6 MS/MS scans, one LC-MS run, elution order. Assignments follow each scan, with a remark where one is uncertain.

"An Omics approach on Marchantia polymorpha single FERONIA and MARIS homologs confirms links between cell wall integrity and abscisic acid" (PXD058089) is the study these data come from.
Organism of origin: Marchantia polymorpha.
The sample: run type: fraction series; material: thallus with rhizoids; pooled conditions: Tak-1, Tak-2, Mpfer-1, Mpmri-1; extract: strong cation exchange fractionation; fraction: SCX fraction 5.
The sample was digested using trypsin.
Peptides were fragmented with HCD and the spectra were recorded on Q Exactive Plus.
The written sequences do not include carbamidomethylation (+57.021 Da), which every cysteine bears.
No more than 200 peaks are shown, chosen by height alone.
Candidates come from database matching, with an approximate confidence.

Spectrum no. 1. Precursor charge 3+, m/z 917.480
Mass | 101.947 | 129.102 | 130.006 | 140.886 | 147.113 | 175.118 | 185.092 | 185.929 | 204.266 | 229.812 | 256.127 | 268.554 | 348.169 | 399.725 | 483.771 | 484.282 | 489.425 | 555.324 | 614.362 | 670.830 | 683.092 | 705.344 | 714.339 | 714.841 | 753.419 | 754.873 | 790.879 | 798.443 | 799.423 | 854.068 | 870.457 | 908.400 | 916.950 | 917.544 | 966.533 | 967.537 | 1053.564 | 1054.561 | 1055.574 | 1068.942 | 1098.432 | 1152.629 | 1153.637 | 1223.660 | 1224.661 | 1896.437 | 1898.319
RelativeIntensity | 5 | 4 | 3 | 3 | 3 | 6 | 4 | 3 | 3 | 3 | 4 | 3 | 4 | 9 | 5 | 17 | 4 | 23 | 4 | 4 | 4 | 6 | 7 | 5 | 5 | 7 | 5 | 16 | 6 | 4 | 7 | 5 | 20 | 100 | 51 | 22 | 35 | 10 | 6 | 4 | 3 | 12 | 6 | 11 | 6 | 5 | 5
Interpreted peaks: 175.12 is y1; 614.36 is y6; 798.44 is y8; 399.73 is y8++; 966.53 is y10; 483.77 is y10++; 1053.56 is y11; 1152.63 is y12; 1223.66 is y13; 484.28 is b6; 555.32 is b7; 753.42 is b9; 670.83 is b15++; 714.34 is b16++; 705.34 is b16-H2O++; 754.87 is b17-H2O++; 790.88 is b18-NH3++; 185.09 is int. SP; 256.13 is int. SPA; 714.84 is b16++ iso1; 967.54 is y10 iso1; 1054.56 is y11 iso1; 1153.64 is y12 iso1; 1224.66 is y13 iso1
Top candidate: KAAAAAAPTSASNNNSVAVSPAPSPAATVR at M+1
Conf.: probable
Alternative assignments: none in contention
Molecular formula: C115H193N37O41; Theoretical neutral mass: 2748.4155 Da; Measured neutral mass: 2749.418 Da (M+1 peak)

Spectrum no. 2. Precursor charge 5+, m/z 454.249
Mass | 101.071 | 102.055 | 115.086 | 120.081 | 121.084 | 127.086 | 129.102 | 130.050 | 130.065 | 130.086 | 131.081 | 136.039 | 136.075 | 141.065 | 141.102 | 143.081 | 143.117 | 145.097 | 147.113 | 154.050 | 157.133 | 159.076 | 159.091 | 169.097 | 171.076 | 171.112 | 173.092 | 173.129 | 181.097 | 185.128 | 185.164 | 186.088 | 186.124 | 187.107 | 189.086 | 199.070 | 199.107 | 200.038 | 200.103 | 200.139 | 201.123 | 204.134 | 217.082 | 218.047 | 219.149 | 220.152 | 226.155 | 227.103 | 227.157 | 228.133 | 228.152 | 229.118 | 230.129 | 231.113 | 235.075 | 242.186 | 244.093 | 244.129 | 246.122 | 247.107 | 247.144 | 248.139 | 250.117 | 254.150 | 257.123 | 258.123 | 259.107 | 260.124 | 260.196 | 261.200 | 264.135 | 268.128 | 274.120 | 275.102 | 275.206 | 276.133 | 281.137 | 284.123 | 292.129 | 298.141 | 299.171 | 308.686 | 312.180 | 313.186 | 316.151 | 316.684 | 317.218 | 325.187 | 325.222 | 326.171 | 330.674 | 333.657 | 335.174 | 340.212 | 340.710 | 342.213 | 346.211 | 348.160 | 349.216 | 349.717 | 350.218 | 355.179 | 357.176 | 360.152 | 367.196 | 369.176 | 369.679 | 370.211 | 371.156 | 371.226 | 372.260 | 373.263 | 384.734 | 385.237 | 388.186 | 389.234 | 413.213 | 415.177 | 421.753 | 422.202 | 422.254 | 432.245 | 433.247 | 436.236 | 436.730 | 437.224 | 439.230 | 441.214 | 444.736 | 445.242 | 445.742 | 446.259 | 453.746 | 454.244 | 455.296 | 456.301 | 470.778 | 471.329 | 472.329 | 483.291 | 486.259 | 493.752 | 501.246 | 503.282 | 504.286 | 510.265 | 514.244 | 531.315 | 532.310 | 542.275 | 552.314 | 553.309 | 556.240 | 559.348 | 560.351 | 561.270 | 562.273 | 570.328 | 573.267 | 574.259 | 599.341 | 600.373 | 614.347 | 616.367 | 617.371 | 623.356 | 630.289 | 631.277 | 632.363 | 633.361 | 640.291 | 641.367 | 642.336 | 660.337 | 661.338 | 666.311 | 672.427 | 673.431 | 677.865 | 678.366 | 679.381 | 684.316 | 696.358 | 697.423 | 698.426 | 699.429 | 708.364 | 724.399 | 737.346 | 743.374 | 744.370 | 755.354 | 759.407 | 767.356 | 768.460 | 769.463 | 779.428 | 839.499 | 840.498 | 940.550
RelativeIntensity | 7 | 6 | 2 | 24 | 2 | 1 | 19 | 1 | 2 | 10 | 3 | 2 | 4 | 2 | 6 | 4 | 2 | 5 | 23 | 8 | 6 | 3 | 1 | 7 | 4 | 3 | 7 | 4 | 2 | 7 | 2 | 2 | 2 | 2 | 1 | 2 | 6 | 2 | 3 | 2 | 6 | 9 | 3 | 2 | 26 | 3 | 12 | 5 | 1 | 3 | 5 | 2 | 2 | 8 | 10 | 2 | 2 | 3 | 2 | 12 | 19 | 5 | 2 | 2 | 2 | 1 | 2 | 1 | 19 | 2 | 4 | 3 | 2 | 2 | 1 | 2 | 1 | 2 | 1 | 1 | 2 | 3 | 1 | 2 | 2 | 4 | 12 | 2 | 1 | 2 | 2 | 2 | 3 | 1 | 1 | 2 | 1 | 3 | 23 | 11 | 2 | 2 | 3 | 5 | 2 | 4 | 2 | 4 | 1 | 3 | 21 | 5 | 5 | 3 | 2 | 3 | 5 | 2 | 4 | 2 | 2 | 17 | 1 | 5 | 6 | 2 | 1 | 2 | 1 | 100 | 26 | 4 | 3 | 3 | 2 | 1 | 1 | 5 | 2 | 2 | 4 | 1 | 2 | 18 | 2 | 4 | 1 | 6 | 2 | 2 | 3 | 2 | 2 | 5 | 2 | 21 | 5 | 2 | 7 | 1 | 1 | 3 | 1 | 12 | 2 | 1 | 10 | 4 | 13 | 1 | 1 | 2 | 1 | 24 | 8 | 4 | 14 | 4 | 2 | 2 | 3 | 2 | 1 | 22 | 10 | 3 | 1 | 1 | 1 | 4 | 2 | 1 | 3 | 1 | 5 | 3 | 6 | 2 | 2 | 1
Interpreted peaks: 147.11 is y1; 275.21 is y2; 372.26 is y3; 471.33 is y4; 600.37 is y5; 697.42 is y6; 349.22 is y6++; 768.46 is y7; 384.73 is y7++; 839.50 is y8; 940.55 is y9; 470.78 is y9++; 677.87 is y13++; 185.13 is b2; 313.19 is b3; 370.21 is b4; 483.29 is b5; 570.33 is b6; 641.37 is b7; 129.10 is y1-H2O; 130.09 is y1-NH3; 340.21 is y6-H2O++; 552.31 is b6-H2O; 623.36 is b7-H2O; 724.40 is b8-H2O; 157.13 is a2; 342.21 is a4; 455.30 is a5; 101.07 is Imm-Q; 102.06 is Imm-E; 340.71 is y6-H2O++ iso1; 349.72 is y6++ iso1; 350.22 is y6++ iso2; 373.26 is y3 iso1; 385.24 is y7++ iso1; 472.33 is y4 iso1; 678.37 is y13++ iso1; 698.43 is y6 iso1; 699.43 is y6 iso2; 769.46 is y7 iso1; 840.50 is y8 iso1
Top candidate: LAQGISATPAPTSETAAPEVPKK at M+3
Conf.: probable
Alternative assignments: none in contention
Molecular formula: C99H166N26O34; Theoretical neutral mass: 2263.2060 Da; Measured neutral mass: 2266.209 Da (M+3 peak)

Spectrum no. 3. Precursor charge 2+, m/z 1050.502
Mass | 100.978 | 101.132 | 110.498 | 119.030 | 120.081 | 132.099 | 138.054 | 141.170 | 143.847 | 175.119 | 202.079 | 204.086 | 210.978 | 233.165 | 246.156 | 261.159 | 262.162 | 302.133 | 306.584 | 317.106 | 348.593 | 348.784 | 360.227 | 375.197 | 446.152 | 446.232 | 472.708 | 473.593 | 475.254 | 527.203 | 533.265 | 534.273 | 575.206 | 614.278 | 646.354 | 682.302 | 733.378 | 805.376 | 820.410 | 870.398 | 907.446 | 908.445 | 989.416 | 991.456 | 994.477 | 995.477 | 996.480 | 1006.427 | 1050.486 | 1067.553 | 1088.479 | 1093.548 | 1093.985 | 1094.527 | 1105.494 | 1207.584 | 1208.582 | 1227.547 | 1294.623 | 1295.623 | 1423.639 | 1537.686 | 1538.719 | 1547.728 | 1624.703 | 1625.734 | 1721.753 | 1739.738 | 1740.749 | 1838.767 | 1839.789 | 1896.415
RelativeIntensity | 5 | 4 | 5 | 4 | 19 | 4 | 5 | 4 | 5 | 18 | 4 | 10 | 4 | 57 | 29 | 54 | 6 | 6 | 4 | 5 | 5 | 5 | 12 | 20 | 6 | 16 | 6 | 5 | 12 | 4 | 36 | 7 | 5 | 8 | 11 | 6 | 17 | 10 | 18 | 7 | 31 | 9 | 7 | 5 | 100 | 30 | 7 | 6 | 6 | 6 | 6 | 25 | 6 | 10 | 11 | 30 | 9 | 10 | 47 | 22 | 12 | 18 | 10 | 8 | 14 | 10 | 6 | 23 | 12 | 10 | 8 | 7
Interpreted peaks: 175.12 is y1; 246.16 is y2; 375.20 is y3; 446.23 is y4; 533.27 is y5; 646.35 is y6; 733.38 is y7; 820.41 is y8; 907.45 is y9; 994.48 is y10; 1093.55 is y11; 1207.58 is y12; 1294.62 is y13; 1423.64 is y14; 1537.69 is y15; 1624.70 is y16; 1739.74 is y17; 870.40 is y17++; 261.16 is b2; 360.23 is b3; 475.25 is b4; 805.38 is b7; 1006.43 is b9; 1105.49 is b10; 1721.75 is y17-H2O; 989.42 is b9-NH3; 1088.48 is b10-NH3; 233.17 is a2; 302.13 is int. VDS; 317.11 is int. DSN; 446.15 is int. DSNE; 120.08 is Imm-F; 262.16 is b2 iso1; 534.27 is y5 iso1; 908.45 is y9 iso1; 995.48 is y10 iso1; 996.48 is y10 iso2; 1208.58 is y12 iso1; 1295.62 is y13 iso1; 1740.75 is y17 iso1
Top candidate: FIVDSNESNVSSSSLSAEAR at M+1
Conf.: confident
Alternative assignments: none in contention
Molecular formula: C86H139N25O36; Theoretical neutral mass: 2097.9815 Da; Measured neutral mass: 2098.989 Da (M+1 peak)

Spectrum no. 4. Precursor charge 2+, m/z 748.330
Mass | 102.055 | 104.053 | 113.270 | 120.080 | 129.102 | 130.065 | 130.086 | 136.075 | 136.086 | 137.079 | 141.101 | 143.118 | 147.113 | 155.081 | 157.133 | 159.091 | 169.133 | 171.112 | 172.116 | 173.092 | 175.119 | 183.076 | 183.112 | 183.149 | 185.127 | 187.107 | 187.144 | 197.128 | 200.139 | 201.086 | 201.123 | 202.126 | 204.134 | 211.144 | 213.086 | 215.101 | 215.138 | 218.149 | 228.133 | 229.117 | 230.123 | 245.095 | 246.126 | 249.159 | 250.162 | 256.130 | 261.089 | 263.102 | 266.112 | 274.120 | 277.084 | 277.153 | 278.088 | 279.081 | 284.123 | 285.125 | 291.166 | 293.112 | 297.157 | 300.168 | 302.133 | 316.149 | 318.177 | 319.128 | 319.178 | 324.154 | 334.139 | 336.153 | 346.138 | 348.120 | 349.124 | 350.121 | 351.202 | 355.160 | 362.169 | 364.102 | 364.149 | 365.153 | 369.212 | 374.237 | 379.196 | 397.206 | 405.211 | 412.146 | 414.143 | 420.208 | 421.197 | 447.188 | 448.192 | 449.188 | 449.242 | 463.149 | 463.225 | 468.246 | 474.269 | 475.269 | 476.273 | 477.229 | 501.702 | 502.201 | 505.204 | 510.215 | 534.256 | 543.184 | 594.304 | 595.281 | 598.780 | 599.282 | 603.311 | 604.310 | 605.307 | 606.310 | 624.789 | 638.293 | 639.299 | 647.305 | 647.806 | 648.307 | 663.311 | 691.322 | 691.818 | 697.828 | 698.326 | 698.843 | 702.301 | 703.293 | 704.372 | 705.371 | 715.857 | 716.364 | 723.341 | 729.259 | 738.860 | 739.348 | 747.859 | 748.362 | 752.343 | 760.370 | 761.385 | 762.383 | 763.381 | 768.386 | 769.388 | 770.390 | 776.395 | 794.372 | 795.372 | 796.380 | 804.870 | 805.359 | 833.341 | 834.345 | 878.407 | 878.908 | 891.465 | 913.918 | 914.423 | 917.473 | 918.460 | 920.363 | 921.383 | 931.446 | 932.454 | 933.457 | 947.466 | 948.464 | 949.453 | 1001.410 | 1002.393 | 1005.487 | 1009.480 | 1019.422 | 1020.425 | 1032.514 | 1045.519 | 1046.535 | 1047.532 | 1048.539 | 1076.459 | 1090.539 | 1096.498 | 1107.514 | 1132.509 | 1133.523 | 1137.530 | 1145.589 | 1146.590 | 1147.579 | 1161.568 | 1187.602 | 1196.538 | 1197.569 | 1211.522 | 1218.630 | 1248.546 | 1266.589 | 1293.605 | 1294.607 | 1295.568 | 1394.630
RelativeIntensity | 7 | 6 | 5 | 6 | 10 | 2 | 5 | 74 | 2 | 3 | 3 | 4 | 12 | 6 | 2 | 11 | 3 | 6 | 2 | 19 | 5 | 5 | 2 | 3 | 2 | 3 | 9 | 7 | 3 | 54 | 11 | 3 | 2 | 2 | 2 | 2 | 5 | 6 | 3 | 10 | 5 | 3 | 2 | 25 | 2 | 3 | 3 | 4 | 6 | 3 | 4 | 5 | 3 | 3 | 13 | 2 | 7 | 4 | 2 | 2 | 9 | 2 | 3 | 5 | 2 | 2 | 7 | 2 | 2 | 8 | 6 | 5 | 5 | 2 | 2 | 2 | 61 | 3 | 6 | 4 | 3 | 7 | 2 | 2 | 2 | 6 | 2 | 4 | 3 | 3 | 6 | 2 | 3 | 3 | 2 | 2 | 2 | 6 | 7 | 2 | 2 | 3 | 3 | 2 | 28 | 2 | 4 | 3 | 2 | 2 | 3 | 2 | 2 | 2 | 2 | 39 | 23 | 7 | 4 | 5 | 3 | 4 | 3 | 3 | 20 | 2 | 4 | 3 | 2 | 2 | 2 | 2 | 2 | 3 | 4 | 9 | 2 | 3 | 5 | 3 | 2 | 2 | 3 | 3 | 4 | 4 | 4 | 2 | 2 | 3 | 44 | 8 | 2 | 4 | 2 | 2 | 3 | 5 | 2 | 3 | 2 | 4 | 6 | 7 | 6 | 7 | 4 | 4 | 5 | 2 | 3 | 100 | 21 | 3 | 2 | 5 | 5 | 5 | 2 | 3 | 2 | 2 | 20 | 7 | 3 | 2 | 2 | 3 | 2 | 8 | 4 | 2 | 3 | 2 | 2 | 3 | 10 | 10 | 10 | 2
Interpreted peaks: 147.11 is y1; 291.17 is y3; 420.21 is y4; 702.30 is y7; 833.34 is y8; 1019.42 is y9; 510.22 is y9++; 1132.51 is y10; 1295.57 is y11; 201.09 is b2; 364.15 is b3; 477.23 is b4; 663.31 is b5; 129.10 is y1-H2O; 130.09 is y1-NH3; 1001.41 is y9-H2O; 1002.39 is y9-NH3; 501.70 is y9-NH3++; 183.08 is b2-H2O; 346.14 is b3-H2O; 173.09 is a2; 336.15 is a3; 249.16 is int. YI-CO; 277.15 is int. YI; 293.11 is int. EY; 300.17 is int. IW; 412.15 is int. D[Dehydrated]GQE; 414.14 is int. MD[Dehydrated]GQ; 102.06 is Imm-E; 104.05 is Imm-M; 136.08 is Imm-Y; 159.09 is Imm-W; 137.08 is Imm-Y iso1; 250.16 is int. YI-CO iso1; 365.15 is b3 iso1; 502.20 is y9-NH3++ iso1; 834.35 is y8 iso1; 1020.43 is y9 iso1
Top candidate: AEYIWMD[Dehydrated]GQEGSK
Conf.: probable
Alternative assignments: none in contention
Molecular formula: C66H94N16O22S; Theoretical neutral mass: 1494.6449 Da; Measured neutral mass: 1494.645 Da

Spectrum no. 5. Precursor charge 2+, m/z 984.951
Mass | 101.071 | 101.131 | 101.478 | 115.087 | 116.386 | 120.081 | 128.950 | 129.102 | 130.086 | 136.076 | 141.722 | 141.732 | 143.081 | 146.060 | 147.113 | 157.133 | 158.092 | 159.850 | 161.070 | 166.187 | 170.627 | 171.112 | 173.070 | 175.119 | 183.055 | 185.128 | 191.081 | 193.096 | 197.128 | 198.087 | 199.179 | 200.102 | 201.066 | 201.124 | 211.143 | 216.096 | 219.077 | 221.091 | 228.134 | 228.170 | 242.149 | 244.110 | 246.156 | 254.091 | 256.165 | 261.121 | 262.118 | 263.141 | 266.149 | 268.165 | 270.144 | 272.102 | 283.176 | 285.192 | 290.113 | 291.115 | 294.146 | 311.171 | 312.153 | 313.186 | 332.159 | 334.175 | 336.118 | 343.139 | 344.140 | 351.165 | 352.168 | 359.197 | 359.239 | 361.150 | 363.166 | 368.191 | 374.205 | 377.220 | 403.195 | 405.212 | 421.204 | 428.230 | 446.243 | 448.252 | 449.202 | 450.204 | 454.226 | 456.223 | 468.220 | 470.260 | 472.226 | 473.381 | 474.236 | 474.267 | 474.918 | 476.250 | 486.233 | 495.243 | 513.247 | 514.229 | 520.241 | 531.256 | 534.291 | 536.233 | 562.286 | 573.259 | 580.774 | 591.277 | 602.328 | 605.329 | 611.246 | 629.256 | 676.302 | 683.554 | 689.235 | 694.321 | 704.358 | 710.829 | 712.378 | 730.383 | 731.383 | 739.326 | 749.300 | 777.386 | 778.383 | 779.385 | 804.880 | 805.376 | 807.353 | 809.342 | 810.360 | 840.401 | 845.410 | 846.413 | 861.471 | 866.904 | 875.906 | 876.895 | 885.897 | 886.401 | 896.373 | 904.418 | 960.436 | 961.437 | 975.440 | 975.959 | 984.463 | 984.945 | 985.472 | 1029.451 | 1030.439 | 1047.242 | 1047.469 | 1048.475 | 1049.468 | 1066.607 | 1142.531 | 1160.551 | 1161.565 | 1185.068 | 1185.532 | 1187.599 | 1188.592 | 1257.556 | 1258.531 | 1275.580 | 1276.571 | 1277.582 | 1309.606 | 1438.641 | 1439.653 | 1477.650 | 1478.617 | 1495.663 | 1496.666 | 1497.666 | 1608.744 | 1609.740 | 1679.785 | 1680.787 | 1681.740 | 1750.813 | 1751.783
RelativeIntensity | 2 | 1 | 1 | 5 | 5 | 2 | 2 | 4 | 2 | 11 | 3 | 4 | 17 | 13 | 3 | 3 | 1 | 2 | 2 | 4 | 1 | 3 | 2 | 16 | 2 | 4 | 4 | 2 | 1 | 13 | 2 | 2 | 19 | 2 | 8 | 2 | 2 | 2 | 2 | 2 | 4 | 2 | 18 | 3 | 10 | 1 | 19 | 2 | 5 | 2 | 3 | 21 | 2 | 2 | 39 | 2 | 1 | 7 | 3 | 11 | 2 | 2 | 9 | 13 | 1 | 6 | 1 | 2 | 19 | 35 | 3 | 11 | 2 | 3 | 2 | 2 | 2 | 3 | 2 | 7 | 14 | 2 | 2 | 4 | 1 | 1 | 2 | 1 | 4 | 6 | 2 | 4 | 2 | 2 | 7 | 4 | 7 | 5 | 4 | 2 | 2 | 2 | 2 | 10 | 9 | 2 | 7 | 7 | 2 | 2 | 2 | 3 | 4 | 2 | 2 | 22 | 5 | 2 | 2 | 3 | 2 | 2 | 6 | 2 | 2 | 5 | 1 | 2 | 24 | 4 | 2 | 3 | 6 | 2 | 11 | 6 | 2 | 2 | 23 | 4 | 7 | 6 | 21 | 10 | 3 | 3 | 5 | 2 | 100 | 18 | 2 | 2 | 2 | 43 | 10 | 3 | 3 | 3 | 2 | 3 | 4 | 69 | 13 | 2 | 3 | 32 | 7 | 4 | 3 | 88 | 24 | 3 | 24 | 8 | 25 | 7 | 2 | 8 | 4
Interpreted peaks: 175.12 is y1; 246.16 is y2; 359.24 is y3; 474.27 is y4; 602.33 is y5; 730.38 is y6; 845.41 is y7; 960.44 is y8; 1047.47 is y9; 1160.55 is y10; 580.77 is y10++; 1275.58 is y11; 1438.64 is y12; 1495.66 is y13; 1608.74 is y14; 804.88 is y14++; 1679.79 is y15; 840.40 is y15++; 1750.81 is y16; 875.91 is y16++; 290.11 is b2; 361.15 is b3; 474.24 is b4; 531.26 is b5; 694.32 is b6; 809.34 is b7; 158.09 is y1-NH3; 712.38 is y6-H2O; 1029.45 is y9-H2O; 1030.44 is y9-NH3; 1142.53 is y10-H2O; 1257.56 is y11-H2O; 739.33 is y13-H2O++; 866.90 is y16-H2O++; 272.10 is b2-H2O; 343.14 is b3-H2O; 456.22 is b4-H2O; 513.25 is b5-H2O; 676.30 is b6-H2O; 904.42 is b8-H2O; 1478.62 is b13-NH3; 191.08 is a1; 262.12 is a2; 984.95 is precursor++; 115.09 is int. AA-CO; 143.08 is int. AA; 157.13 is int. AL-CO; 171.11 is int. LG; 185.13 is int. AL; 193.10 is int. GY-CO; 201.12 is int. IS; 221.09 is int. GY; 242.15 is int. ALG; 256.17 is int. AAL; 313.19 is int. AALG; 334.18 is int. LGY; 336.12 is int. GYD; 405.21 is int. ALGY; 449.20 is int. LGYD; 101.07 is Imm-Q; 136.08 is Imm-Y; 291.12 is b2 iso1; 344.14 is b3-H2O iso1; 450.20 is int. LGYD iso1; 731.38 is y6 iso1; 805.38 is y14++ iso1; 846.41 is y7 iso1; 961.44 is y8 iso1; 1048.48 is y9 iso1; 1161.57 is y10 iso1; 1439.65 is y12 iso1; 1496.67 is y13 iso1; 1497.67 is y13 iso2; 1609.74 is y14 iso1; 1680.79 is y15 iso1
Top candidate: W[Dioxidation]AALGYDISDDQQDIAR
Conf.: probable
Alternative assignments: none in contention
Molecular formula: C84H125N23O32; Theoretical neutral mass: 1967.8861 Da; Measured neutral mass: 1967.887 Da

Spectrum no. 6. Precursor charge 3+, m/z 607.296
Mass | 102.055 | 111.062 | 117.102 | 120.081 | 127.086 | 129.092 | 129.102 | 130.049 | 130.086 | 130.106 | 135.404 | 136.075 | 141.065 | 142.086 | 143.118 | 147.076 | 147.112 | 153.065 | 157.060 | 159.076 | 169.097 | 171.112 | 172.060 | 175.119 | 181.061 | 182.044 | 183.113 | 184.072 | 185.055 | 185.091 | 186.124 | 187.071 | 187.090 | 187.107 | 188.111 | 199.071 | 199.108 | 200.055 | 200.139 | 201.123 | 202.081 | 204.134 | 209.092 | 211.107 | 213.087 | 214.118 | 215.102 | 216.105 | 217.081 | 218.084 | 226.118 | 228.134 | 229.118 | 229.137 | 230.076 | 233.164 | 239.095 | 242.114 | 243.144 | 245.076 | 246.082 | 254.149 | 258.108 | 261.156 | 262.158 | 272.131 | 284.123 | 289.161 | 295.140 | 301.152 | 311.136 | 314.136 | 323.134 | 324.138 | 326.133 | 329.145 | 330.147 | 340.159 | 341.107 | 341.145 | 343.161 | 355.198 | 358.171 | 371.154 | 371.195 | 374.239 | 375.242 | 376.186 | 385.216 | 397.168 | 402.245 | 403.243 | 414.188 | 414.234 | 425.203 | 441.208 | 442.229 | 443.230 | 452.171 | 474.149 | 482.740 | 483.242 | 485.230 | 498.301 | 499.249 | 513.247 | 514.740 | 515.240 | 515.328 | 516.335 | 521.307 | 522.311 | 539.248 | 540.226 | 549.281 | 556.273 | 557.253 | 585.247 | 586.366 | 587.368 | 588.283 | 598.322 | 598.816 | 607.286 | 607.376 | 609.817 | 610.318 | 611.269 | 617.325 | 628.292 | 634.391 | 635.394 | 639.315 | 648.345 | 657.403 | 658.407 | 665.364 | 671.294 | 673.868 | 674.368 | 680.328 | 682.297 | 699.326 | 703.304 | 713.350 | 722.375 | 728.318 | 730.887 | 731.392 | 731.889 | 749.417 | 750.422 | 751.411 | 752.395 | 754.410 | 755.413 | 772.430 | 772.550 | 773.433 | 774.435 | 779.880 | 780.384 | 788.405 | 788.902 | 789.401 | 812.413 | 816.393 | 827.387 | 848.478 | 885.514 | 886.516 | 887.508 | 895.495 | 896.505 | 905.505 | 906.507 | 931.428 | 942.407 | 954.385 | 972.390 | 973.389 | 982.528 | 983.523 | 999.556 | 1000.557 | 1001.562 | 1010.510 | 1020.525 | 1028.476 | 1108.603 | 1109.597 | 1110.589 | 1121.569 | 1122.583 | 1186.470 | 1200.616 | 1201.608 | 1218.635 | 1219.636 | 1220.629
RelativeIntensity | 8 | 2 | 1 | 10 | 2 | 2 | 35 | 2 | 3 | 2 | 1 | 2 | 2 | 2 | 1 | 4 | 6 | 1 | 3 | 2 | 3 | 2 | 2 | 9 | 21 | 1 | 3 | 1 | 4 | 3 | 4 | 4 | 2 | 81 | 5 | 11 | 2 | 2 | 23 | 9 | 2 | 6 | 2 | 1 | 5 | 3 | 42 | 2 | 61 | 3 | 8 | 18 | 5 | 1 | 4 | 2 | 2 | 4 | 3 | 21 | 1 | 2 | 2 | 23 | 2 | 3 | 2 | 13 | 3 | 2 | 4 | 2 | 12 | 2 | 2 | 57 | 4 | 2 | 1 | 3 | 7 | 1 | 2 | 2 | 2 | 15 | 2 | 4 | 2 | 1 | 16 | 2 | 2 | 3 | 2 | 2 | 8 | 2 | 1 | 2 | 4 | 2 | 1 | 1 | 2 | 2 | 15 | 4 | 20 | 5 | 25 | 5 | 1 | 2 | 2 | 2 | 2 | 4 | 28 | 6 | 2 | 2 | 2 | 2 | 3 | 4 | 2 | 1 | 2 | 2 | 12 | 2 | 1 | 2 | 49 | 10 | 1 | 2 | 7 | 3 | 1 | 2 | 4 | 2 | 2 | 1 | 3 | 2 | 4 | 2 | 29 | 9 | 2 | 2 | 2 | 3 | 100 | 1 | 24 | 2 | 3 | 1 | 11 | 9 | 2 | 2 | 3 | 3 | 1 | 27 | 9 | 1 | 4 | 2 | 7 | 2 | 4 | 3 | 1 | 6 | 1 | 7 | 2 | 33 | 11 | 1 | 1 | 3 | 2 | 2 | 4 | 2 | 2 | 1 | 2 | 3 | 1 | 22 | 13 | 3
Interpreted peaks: 147.11 is y1; 204.13 is y2; 261.16 is y3; 374.24 is y4; 521.31 is y5; 634.39 is y6; 749.42 is y7; 848.48 is y8; 905.51 is y9; 1020.53 is y10; 1218.64 is y12; 609.82 is y12++; 673.87 is y13++; 788.41 is y15++; 245.08 is b2; 474.15 is b4; 972.39 is b9; 129.10 is y1-H2O; 130.09 is y1-NH3; 186.12 is y2-H2O; 187.11 is y2-NH3; 243.14 is y3-H2O; 1200.62 is y12-H2O; 722.38 is y14-H2O++; 341.11 is b3-H2O; 341.15 is b6-H2O++; 954.39 is b9-H2O; 217.08 is a2; 228.13 is int. LGG; 314.14 is int. PTD; 358.17 is int. NN[Deamidated]K; 371.15 is int. PTDG; 376.19 is int. DIF; 442.23 is int. N[Deamidated]KPT; 585.25 is int. PTDGVD; 102.06 is Imm-E; 120.08 is Imm-F; 130.11 is y1-H2O iso1; 188.11 is y2-NH3 iso1; 218.08 is a2 iso1; 229.14 is int. LGG iso1; 246.08 is b2 iso1; 262.16 is y3 iso1; 375.24 is y4 iso1; 443.23 is int. N[Deamidated]KPT iso1; 522.31 is y5 iso1; 610.32 is y12++ iso1; 635.39 is y6 iso1; 674.37 is y13++ iso1; 750.42 is y7 iso1; 788.90 is y15++ iso1; 789.40 is y15++ iso2; 906.51 is y9 iso1; 973.39 is b9 iso1; 1219.64 is y12 iso1
Top candidate: DENN[Deamidated]KPTDGVDIFLGGK
Conf.: likely
Alternative assignments: DEN[Deamidated]NKPTDGVDIFLGGK, unlikely
The doubt is over which residue is modified.
Measured neutral mass: 1818.866 Da